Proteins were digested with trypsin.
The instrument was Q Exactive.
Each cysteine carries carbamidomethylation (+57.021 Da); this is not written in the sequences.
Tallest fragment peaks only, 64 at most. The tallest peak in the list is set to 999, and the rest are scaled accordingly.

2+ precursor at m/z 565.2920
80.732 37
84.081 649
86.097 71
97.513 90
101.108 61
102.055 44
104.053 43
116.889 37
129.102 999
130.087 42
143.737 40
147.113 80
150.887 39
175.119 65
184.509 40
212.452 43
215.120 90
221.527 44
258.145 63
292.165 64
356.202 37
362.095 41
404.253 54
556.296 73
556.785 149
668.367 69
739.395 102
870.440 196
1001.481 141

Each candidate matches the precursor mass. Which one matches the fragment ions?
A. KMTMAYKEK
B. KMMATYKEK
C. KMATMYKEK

B fits best.

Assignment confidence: 0.99
Assigned peaks: 129.102 y1-H2O; 84.081 Imm-K-NH3; 870.440 y7; 556.785 p-NH3(2+); 1001.481 y8; 739.395 y6; 147.113 y1; 556.296 p-H2O(2+); 668.367 y5; 258.145 y2-H2O; 101.108 a1; 404.253 y3; 102.055 Imm-E; 104.053 Imm-M; 130.087 y1-NH3